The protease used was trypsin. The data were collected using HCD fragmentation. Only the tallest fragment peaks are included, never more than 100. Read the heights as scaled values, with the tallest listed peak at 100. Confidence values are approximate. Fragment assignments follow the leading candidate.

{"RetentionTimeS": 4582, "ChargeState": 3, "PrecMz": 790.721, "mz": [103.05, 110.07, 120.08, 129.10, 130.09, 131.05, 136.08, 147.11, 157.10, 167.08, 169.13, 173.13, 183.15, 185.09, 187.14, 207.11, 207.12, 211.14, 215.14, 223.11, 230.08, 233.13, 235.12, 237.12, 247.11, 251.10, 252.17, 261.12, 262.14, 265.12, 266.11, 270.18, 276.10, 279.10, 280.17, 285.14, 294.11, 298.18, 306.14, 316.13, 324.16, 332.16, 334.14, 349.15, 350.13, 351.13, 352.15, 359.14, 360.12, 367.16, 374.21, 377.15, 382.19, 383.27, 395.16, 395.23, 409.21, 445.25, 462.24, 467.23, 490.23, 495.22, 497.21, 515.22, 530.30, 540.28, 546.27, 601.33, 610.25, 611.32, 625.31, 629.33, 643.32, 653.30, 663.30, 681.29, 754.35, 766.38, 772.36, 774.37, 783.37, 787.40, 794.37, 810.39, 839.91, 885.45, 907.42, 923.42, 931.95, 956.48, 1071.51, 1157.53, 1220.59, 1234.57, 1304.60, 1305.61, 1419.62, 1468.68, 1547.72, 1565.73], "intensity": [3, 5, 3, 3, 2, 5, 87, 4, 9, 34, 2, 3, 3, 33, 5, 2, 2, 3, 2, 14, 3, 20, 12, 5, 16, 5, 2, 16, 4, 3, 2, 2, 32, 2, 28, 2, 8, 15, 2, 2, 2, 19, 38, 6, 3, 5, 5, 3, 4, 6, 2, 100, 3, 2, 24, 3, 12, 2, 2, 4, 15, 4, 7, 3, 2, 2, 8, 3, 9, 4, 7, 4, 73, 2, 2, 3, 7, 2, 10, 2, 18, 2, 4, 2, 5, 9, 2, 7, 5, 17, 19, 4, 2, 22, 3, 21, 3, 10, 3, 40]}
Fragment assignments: 377.15 is b3-H2O; 136.08 is Imm-Y; 643.32 is y5; 1565.73 is y13; 167.08 is internal-PS-H2O; 185.09 is internal-PS; 276.10 is b2-H2O; 280.17 is internal-LPS-H2O; 395.16 is b3; 1234.57 is y10; 1305.61 is y11; 233.13 is internal-PY-CO; 332.16 is internal-PYA; 1071.51 is y9; 783.37 is y13(2+); 956.48 is y8; 247.11 is internal-YT-H2O; 261.12 is internal-PY; 298.18 is internal-LPS; 490.23 is b4-H2O; 409.21 is y3; 235.12 is internal-PH; 772.36 is y6; 1468.68 is y12; 610.25 is internal-PYAYD; 885.45 is y7; 157.10 is internal-PS-CO; 546.27 is y4; 294.11 is b2; 497.21 is internal-PHFD; 754.35 is y6-H2O; 625.31 is y5-H2O; 367.16 is a3; 251.10 is internal-YD-CO; 187.14 is internal-TL-CO; 237.12 is internal-YT-CO; 110.07 is Imm-H; 931.95 is y16(2+); 839.91 is y14(2+); 131.05 is b1; 495.22 is internal-PYAY; 629.33 is internal-PSLPYA; 147.11 is y1; 262.14 is y2; 211.14 is internal-LP; 395.23 is internal-PSLP; 681.29 is internal-PYAYDA; 382.19 is internal-PHF; 265.12 is internal-YT; 350.13 is internal-AYD; 120.08 is Imm-F; 183.15 is internal-LP-CO; 103.05 is a1; 129.10 is y1-H2O; 1547.72 is y13-H2O; 207.12 is internal-PH-CO; 215.14 is internal-TL; 787.40 is b7-H2O; 774.37 is y13-H2O(2+); 266.11 is a2; 285.14 is internal-HF; 279.10 is internal-YD; 445.25 is internal-LPYA; 130.09 is y1-NH3; 374.21 is internal-LPY
Assignment: (carb)-SYTLPSLPYAYDALEPHFDK, 90%
Calculated mass: 2369.1216 Da
Intensity explained: 86%
Backbone bonds with an ion: 18 of 19
Precursor neutral mass: 2369.141 Da
Order not fixed by the main ion series: P5-S6